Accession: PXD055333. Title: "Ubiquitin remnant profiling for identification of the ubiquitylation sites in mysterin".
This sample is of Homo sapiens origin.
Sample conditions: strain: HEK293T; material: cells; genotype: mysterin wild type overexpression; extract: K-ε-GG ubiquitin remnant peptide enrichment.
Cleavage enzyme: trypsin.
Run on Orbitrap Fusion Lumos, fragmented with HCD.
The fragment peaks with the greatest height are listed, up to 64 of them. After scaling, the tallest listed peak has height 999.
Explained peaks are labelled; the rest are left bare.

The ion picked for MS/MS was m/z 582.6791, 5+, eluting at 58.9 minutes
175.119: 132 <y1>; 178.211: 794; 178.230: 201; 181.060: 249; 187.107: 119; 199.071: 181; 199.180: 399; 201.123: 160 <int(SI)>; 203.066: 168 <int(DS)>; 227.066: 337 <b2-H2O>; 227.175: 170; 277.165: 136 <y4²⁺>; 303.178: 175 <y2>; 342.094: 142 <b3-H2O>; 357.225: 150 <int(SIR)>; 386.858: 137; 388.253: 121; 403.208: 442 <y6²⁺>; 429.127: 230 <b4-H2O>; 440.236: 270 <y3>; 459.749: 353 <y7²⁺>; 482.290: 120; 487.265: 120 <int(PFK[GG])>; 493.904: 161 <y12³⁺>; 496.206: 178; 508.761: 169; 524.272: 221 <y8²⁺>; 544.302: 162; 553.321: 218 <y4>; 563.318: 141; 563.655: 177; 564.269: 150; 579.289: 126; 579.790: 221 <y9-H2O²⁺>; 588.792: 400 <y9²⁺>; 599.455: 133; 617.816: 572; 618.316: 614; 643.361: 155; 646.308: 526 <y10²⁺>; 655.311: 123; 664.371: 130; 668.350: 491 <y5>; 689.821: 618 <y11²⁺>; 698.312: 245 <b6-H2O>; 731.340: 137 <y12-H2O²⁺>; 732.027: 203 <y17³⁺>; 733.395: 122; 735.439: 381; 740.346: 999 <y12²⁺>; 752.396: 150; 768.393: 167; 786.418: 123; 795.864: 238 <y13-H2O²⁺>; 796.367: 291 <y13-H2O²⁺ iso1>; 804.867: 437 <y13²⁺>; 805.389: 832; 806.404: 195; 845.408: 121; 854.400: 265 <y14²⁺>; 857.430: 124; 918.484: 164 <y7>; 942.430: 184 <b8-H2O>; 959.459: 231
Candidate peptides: {"EDDSIRPFK[GG]VETSDEEIHDLHQR": "99%"}
PTMs: a diglycine remnant of ubiquitin on K9
Chemical formula: C122H189N37O46
Calculated mass: 2908.3587 Da
Intensity explained: 53%
Backbone bonds with an ion: 15 of 22
Protein match: Epoxide hydrolase 1 (EPHX1, P07099)
Residues: 44-66
Species: Homo sapiens
Observed mass: 2908.359 Da